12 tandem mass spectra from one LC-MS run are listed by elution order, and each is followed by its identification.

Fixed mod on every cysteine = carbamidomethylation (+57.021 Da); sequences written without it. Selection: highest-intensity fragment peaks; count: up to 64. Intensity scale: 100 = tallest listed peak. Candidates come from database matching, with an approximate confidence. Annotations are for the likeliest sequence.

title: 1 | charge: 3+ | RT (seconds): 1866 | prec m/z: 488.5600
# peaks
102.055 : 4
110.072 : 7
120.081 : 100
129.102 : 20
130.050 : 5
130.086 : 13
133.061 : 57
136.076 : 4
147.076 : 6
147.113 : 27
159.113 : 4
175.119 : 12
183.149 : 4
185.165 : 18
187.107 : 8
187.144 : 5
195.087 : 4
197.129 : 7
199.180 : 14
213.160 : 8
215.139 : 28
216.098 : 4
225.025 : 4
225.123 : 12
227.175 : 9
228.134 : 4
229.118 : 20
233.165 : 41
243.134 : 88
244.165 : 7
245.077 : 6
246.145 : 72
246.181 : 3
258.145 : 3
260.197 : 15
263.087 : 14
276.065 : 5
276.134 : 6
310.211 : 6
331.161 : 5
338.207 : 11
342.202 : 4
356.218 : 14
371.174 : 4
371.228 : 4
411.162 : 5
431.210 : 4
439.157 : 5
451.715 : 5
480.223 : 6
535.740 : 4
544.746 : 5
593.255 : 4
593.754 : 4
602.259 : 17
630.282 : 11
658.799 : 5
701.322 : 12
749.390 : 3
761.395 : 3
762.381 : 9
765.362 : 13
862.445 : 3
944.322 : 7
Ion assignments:
mz,ion
102.055,immonium E
110.072,immonium H
120.081,immonium F
129.102,y1-H2O
130.086,y1-NH3
147.113,y1
233.165,a2
260.197,y2
371.228,y3-H2O
411.162,EGHS internal
439.157,DEGH internal
451.715,y8(2+)
480.223,y9(2+)
535.740,y10-H2O(2+)
544.746,y10(2+)
593.255,y11-H2O(2+)
593.754,y11-H2O(2+) M+1
602.259,y11(2+)
658.799,y12(2+)
765.362,y7
Best match: FIDEGHSSSDEIK - 99%

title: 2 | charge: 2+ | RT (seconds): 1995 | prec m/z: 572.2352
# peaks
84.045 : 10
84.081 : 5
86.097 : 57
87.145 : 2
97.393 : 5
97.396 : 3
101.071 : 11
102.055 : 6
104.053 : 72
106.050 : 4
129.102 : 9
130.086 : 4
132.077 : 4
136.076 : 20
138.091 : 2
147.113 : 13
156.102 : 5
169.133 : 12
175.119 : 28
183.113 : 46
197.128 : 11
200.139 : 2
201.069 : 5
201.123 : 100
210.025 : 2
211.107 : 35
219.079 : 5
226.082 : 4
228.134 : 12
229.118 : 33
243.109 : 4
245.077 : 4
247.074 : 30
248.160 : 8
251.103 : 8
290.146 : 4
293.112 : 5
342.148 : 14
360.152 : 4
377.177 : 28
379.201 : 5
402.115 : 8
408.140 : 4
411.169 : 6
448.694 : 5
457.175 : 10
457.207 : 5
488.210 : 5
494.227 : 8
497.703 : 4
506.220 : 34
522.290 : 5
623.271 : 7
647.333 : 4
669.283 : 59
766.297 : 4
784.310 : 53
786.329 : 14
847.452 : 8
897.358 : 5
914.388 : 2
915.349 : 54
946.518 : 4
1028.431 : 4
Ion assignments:
mz,ion
84.045,immonium E-H2O
102.055,a1
104.053,immonium M
136.076,immonium Y
175.119,y1
201.123,a2
211.107,b2-H2O
219.079,MD-CO internal
229.118,b2
247.074,MD internal
290.146,y2
293.112,YE internal
342.148,b3-H2O
377.177,y3
408.140,DYE internal
457.175,b4-H2O
488.210,y4-H2O
506.220,y4
669.283,y5
766.297,y6-H2O
784.310,y6
915.349,y7
Best match: EVMDYESDR - 99%

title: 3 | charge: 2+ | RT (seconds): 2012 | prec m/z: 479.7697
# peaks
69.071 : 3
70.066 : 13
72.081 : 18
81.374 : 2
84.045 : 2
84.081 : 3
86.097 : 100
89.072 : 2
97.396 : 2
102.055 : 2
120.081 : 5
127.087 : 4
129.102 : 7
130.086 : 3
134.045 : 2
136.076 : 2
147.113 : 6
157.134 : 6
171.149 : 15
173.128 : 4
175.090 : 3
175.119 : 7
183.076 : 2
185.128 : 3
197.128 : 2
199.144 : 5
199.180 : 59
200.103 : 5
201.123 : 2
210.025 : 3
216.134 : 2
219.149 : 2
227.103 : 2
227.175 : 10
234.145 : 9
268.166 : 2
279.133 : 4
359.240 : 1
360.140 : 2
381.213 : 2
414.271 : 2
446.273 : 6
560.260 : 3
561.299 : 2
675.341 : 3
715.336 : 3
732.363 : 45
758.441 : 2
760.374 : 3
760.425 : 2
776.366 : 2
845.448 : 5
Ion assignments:
mz,ion
86.097,immonium L/I
157.134,LA-CO internal
173.128,SL-CO internal
175.119,y1
185.128,LA internal
199.180,a2
201.123,SL internal
227.175,b2
359.240,y3
381.213,b4-NH3
446.273,y4
561.299,y5
675.341,y6
715.336,y7-NH3
732.363,y7
845.448,y8
Best match: IIGNDSLAR - 99%

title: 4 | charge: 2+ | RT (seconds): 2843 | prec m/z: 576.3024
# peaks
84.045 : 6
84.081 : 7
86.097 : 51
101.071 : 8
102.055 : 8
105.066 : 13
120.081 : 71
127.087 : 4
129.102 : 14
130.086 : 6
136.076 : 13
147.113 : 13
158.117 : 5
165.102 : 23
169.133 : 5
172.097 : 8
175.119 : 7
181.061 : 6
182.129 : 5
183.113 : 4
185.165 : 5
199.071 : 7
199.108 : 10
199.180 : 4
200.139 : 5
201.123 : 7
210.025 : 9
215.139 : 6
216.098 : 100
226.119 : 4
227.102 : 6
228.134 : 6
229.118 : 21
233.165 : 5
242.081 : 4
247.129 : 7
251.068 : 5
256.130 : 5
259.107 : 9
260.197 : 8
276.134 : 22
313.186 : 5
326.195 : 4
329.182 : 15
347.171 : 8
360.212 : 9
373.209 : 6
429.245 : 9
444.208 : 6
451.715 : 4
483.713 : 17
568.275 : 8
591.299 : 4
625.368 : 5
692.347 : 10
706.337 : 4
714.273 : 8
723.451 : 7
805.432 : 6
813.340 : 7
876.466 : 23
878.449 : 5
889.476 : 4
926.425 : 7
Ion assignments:
mz,ion
84.045,immonium E-H2O
84.081,immonium K-NH3
86.097,immonium L/I
101.071,immonium Q
102.055,immonium E
120.081,immonium F
129.102,y1-H2O
130.086,y1-NH3
147.113,y1
259.107,b2-NH3
260.197,y2
276.134,b2
313.186,QAL internal
347.171,b3
373.209,ALTS internal
591.299,y5
692.347,y6
805.432,y7
876.466,y8
Best match: FQALTSEDLK - 99%

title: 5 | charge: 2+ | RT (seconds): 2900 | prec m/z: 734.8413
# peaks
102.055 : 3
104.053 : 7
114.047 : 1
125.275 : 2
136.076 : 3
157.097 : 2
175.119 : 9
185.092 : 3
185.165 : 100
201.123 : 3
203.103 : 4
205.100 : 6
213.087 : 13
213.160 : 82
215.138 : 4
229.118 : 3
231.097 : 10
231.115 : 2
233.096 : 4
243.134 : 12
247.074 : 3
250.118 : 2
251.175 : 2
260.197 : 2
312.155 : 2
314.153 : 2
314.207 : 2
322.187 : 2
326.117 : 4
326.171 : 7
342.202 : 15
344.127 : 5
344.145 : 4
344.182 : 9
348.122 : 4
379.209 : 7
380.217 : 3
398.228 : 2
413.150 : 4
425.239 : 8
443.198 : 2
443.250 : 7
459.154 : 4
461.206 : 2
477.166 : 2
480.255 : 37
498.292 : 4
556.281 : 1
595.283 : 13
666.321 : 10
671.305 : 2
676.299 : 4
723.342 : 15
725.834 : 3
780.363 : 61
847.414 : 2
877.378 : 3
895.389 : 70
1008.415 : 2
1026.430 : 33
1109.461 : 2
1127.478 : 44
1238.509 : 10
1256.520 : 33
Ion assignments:
mz,ion
102.055,immonium E
104.053,immonium M
175.119,y1
185.165,a2
203.103,ET-CO internal
205.100,TM-CO internal
213.087,ET-H2O internal
213.160,b2
215.138,LE-CO internal
231.097,ET internal
233.096,TM internal
243.134,LE internal
247.074,MD internal
314.207,a3
322.187,y2
326.171,LET-H2O internal
342.202,b3
344.182,LET internal
348.122,TMD internal
379.209,y3
425.239,b4-H2O
443.250,b4
477.166,ETMD internal
480.255,y4
556.281,b5-H2O
595.283,y5
666.321,y6
671.305,b6-H2O
676.299,y13-H2O(2+)
723.342,y7
725.834,parent-H2O(2+)
780.363,y8
877.378,y9-H2O
895.389,y9
1008.415,y10-H2O
1026.430,y10
1109.461,y11-H2O
1127.478,y11
1238.509,y12-H2O
1256.520,y12
Best match: VLETMDGGADTGFR - 99%

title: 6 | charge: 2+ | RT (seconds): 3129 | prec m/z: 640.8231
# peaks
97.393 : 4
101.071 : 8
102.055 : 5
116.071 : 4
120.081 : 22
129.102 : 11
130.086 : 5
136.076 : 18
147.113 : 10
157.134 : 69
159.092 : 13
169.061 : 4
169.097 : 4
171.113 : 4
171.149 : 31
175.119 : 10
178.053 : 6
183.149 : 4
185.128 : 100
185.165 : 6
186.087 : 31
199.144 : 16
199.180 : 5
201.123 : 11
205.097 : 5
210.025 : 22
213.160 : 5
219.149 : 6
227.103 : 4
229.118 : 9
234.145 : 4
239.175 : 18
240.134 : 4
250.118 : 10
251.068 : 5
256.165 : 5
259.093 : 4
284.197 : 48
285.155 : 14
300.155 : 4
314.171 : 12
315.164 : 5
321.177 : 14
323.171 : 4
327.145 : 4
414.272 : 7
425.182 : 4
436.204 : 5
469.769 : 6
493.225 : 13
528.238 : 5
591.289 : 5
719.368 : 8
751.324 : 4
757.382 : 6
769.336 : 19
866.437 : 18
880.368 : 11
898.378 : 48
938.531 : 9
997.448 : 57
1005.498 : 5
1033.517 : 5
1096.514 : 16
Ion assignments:
mz,ion
102.055,immonium E
120.081,immonium F
129.102,y1-H2O
130.086,y1-NH3
147.113,y1
157.134,a2
171.149,VV-CO internal
185.128,b2
185.165,LV-CO internal
199.144,VV internal
201.123,VE-CO internal
205.097,FG internal
213.160,LV internal
229.118,VE internal
234.145,y2
259.093,EE internal
284.197,b3
321.177,y3
436.204,y4
493.225,y5
751.324,y7-H2O
769.336,y7
880.368,y8-H2O
898.378,y8
997.448,y9
1096.514,y10
Best match: ALVVEEFGDSSK - 99%

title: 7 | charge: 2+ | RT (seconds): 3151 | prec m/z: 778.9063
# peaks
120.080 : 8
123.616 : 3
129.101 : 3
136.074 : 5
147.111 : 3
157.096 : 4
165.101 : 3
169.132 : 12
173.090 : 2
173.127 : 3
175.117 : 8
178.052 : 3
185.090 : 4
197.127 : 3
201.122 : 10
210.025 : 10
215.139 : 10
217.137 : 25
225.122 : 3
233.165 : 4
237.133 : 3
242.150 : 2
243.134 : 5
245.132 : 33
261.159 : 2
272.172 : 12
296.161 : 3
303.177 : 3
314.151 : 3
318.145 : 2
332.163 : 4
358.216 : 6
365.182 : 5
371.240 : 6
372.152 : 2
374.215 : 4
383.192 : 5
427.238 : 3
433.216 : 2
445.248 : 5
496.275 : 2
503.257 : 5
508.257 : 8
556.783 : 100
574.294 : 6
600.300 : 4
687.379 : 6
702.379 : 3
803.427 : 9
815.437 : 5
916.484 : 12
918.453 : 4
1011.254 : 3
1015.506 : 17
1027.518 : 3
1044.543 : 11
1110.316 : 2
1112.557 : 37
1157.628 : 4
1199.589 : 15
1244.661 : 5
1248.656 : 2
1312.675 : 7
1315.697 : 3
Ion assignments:
mz,ion
157.096,SP-CO internal
169.132,PV-CO internal
173.127,LS-CO internal
175.117,y1
185.090,SP internal
197.127,PV internal
201.122,LS internal
217.137,a2
245.132,b2
314.151,MLS-H2O internal
332.163,MLS internal
358.216,b3
371.240,y3
427.238,b4-H2O
445.248,b4
508.257,y9(2+)
556.783,y10(2+)
600.300,y11(2+)
702.379,y6
803.427,y7
918.453,y8
1015.506,y9
1112.557,y10
1199.589,y11
1312.675,y12
Best match: LMLSPPDTTTEPVR - 98%

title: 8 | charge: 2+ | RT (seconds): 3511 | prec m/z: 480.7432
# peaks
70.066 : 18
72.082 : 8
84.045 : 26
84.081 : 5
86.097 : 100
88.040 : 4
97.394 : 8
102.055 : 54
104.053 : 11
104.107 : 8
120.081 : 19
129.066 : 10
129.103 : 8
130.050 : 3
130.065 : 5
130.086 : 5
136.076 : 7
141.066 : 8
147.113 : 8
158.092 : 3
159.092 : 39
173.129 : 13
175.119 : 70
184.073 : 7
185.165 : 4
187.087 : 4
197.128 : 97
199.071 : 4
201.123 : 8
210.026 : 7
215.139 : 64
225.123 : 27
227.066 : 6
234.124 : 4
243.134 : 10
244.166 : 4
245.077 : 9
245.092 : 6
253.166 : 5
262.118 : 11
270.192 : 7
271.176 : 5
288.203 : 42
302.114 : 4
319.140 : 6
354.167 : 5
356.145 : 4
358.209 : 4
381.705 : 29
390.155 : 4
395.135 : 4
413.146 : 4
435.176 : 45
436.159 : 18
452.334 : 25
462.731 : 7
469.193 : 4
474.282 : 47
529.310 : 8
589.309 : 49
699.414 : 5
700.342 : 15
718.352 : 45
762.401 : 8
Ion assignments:
mz,ion
84.045,immonium E-H2O
86.097,immonium L/I
88.040,immonium D
102.055,a1
158.092,y1-NH3
159.092,immonium W
175.119,y1
215.139,a2
225.123,b2-H2O
227.066,ED-H2O internal
243.134,b2
245.077,ED internal
270.192,y2-H2O
271.176,y2-NH3
288.203,y2
302.114,DW internal
354.167,b3-H2O
469.193,b4-H2O
474.282,y3
589.309,y4
700.342,y5-H2O
718.352,y5
Best match: ELEDWIR - 98%

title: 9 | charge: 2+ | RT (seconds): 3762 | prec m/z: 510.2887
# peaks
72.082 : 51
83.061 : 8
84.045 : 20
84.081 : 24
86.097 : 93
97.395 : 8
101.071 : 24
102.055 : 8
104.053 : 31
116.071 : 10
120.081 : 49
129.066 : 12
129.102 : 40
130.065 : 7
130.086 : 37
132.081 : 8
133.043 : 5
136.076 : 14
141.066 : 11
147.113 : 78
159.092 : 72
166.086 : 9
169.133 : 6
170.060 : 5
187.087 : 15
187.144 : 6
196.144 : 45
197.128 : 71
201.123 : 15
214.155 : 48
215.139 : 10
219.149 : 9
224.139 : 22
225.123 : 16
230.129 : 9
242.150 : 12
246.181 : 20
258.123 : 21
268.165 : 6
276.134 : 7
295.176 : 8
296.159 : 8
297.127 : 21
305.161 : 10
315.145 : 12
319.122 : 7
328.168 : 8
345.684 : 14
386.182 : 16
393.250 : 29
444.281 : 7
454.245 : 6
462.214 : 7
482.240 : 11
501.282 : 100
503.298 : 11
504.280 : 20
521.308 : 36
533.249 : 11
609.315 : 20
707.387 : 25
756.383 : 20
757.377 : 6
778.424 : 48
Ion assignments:
mz,ion
72.082,immonium V
84.045,immonium Q-NH3
84.081,immonium K-NH3
86.097,immonium L/I
101.071,a1
120.081,immonium F
129.102,y1-H2O
130.086,y1-NH3
147.113,y1
159.092,immonium W
214.155,a2
224.139,b2-H2O
225.123,b2-NH3
230.129,AW-CO internal
242.150,b2
246.181,y2
258.123,AW internal
276.134,QF internal
295.176,b3-H2O
296.159,b3-NH3
315.145,WQ internal
345.684,y5-NH3(2+)
386.182,AWQ internal
393.250,y3
462.214,WQF internal
482.240,b4-NH3
501.282,parent-H2O(2+)
503.298,y4-H2O
504.280,y4-NH3
521.308,y4
533.249,AWQF internal
609.315,b5-H2O
707.387,y5
756.383,b6-H2O
778.424,y6
Best match: QLAWQFVK - 99%

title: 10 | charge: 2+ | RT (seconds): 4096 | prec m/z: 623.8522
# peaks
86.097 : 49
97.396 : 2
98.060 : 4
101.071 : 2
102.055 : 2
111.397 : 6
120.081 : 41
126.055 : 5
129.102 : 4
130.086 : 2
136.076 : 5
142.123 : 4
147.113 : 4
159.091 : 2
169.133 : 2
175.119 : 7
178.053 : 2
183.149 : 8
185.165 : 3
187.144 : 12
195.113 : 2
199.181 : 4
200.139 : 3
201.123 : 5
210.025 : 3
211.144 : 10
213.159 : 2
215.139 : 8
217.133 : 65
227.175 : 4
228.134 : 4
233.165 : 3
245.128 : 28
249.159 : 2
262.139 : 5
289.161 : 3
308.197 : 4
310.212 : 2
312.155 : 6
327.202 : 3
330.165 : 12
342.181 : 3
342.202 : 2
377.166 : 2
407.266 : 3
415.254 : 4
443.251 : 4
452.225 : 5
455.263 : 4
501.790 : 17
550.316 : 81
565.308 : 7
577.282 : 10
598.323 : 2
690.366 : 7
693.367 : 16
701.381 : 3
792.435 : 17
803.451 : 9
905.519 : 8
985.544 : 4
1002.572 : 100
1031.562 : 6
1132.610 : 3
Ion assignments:
mz,ion
86.097,immonium L/I
101.071,immonium Q
120.081,immonium F
136.076,immonium Y
175.119,y1
183.149,PL-CO internal
185.165,LV-CO internal
195.113,PP internal
200.139,VQ-CO internal
211.144,PL internal
213.159,LV internal
217.133,a2
228.134,VQ internal
245.128,b2
289.161,y2
308.197,PPL internal
310.212,PLV internal
342.181,b3
407.266,PPLV internal
452.225,y3
455.263,b4
501.790,y8(2+)
550.316,y9(2+)
565.308,y4
693.367,y5
792.435,y6
905.519,y7
985.544,y8-NH3
1002.572,y8
Best match: FPPLVQLYNR - 99%

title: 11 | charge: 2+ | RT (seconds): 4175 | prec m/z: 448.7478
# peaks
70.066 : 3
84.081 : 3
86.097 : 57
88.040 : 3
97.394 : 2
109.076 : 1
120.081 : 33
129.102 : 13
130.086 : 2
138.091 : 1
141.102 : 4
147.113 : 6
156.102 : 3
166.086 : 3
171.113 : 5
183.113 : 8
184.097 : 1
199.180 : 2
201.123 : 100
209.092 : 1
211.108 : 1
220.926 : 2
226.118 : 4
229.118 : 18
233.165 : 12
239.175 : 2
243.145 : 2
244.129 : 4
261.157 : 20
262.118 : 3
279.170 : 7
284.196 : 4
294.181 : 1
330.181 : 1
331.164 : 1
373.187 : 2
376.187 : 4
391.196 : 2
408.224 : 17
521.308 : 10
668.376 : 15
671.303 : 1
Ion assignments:
mz,ion
84.081,immonium K-NH3
86.097,immonium L/I
88.040,a1
120.081,immonium F
129.102,y1-H2O
130.086,y1-NH3
147.113,y1
201.123,a2
211.108,b2-H2O
229.118,b2
243.145,y2-H2O
244.129,y2-NH3
261.157,y2
262.118,FN internal
376.187,b3
391.196,y3-NH3
408.224,y3
521.308,y4
668.376,y5
Best match: DLFLFNK - 95%

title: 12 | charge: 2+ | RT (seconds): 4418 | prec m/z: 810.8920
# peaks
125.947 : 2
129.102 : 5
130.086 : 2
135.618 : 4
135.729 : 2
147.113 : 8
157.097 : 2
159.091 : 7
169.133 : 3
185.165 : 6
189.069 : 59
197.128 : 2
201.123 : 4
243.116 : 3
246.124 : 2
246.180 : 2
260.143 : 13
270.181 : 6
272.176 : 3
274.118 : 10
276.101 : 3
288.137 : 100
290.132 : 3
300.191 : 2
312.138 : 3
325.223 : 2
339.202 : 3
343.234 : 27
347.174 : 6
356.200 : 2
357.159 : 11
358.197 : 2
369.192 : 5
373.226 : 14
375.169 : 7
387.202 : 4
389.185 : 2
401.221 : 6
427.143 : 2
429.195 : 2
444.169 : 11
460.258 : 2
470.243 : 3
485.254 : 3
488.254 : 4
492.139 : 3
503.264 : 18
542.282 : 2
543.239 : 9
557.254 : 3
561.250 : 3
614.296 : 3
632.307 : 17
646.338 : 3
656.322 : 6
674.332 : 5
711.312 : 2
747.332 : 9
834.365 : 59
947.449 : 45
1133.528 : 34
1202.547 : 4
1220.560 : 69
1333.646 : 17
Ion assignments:
mz,ion
129.102,y1-H2O
130.086,y1-NH3
147.113,y1
157.097,GV internal
159.091,immonium W
169.133,PV-CO internal
189.069,b2
197.128,PV internal
201.123,IS internal
246.124,SW-CO internal
246.180,y2
260.143,a3
270.181,GVI internal
274.118,SW internal
288.137,b3
300.191,VIS internal
325.223,y3-H2O
343.234,y3
357.159,CPV internal
369.192,ISW-H2O internal
373.226,a4
387.202,ISW internal
401.221,b4
460.258,a5
470.243,b5-H2O
485.254,y4-H2O
488.254,b5
492.139,SDEC internal
503.264,y4
614.296,y5-H2O
632.307,y5
646.338,a6
656.322,b6-H2O
674.332,b6
747.332,y6
834.365,y7
947.449,y8
1133.528,y9
1202.547,y10-H2O
1220.560,y10
1333.646,y11
Best match: MGVISWISDECPVK - 99%

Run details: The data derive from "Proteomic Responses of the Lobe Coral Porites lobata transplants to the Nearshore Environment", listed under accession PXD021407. organism=Porites lobata. Experimental condition: material: coral fragment; extract: host S9 post-mitochondrial protein fraction, tryptic digest. Proteins were cut into peptides with trypsin. MS instrument: Q Exactive | fragmentation: HCD.